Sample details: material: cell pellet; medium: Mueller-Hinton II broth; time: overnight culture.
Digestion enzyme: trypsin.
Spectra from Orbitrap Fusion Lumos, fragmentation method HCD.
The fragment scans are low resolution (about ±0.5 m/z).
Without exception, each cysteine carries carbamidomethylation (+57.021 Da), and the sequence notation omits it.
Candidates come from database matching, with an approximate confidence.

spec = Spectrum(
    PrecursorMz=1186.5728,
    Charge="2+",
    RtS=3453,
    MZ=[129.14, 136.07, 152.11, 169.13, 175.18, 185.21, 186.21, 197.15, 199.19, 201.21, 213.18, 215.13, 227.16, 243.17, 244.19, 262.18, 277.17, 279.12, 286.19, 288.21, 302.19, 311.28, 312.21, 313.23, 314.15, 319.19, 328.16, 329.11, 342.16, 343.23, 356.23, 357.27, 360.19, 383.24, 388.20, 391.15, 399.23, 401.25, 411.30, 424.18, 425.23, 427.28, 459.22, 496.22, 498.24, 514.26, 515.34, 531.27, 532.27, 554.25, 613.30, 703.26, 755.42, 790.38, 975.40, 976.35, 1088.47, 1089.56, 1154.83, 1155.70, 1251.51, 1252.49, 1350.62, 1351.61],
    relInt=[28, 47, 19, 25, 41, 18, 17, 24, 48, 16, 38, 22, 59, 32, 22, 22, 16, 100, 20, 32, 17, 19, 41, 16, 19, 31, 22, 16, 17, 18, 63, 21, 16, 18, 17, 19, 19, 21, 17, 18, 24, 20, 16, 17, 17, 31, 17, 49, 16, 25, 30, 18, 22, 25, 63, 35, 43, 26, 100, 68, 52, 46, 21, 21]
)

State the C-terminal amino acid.
Residue: arginine (R).

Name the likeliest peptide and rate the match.
ILELYM(ox)NEVYLGQSGDNEIR
Probability: 99%

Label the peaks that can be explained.
175.18 y1 +R, 288.21 y2 +I, 531.27 y4 +NE, 703.26 y6 +GD, 790.38 y7 +S, 975.40 y9 +GQ, 1088.47 y10 +L, 1251.51 y11 +Y, 1350.62 y12 +V, 227.16 b2 +IL, 356.23 b3 +E, 399.23 y3-H2O, 514.26 y4-NH3, 199.19 a2, 328.16 a3, 136.07 immonium Y, 357.27 b3 isotope, 532.27 y4 isotope, 976.35 y9 isotope, 1089.56 y10 isotope, 1252.49 y11 isotope, 1351.61 y12 isotope

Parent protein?
Penicillin-binding protein 1B (mrcB, P02919), residues 306 to 325.

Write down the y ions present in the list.
y1, y2, y4, y6, y7, y9, y10, y11 and y12.